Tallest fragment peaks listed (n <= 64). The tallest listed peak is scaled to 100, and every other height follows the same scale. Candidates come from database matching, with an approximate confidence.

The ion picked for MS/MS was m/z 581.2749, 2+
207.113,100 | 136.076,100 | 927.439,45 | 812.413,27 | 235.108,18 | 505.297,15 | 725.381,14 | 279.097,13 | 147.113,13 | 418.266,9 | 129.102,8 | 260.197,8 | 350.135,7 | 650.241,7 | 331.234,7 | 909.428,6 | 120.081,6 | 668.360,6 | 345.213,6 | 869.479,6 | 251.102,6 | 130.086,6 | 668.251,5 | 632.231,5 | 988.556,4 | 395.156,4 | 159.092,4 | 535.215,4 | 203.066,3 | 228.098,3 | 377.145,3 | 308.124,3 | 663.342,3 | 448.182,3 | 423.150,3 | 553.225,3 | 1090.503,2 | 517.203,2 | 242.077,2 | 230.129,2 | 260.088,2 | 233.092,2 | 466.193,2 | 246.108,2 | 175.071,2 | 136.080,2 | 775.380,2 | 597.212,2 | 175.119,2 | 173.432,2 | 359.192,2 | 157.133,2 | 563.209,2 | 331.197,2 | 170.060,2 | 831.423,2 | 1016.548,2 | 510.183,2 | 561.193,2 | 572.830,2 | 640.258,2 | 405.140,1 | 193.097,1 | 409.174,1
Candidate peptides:
1. AYDSGYSSAIK (prob. 99%)
Modifications: none
Chemical formula: C51H76N12O19
Calculated monoisotopic mass: 1160.5350 Da
Explained intensity: 82%
Bond coverage: 10 of 10
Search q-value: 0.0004
Protein: Acidic endochitinase SE2 (SE2, P36910)
Position in protein: 280-290
Neutral mass: 1160.535 Da
Residues the ladder does not order: none
Peak assignments:
| m/z | ion |
|---|---|
| 129.102 | y1-H2O |
| 130.086 | y1-NH3 |
| 136.076 | imm(Y) |
| 147.113 | y1 |
| 175.071 | int. SS |
| 203.066 | int. DS |
| 207.113 | a2 |
| 228.098 | int. SSA-H2O |
| 233.092 | int. YS-H2O |
| 235.108 | b2 |
| 242.077 | int. DSG-H2O |
| 246.108 | int. SSA |
| 251.102 | int. YS |
| 260.088 | int. DSG |
| 260.197 | y2 |
| 279.097 | int. YD |
| 308.124 | int. SGY |
| 331.234 | y3 |
| 350.135 | b3 |
| 359.192 | int. SSAI |
| 395.156 | int. SGYS |
| 409.174 | int. YSSA |
| 418.266 | y4 |
| 423.150 | int. YDSG |
| 505.297 | y5 |
| 668.360 | y6 |
| 725.381 | y7 |
| 812.413 | y8 |
| 909.428 | y9-H2O |
| 927.439 | y9 |
| 1090.503 | y10 |

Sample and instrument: Salmon, beef fat and beetroot were mixed in 20% steps (21 mixtures), cooked repeatedly in ceramic vessels and the charred foodcrust was sampled after the 1st, 5th and 9th cooking and after 52 days of burial. Proteomics tested how well the recovered proteins reflect the food input. This deposit holds a few food reference runs and a foodcrust run. Protein digestion was performed with trypsin. MS/MS on Orbitrap Fusion, fragmentation by HCD.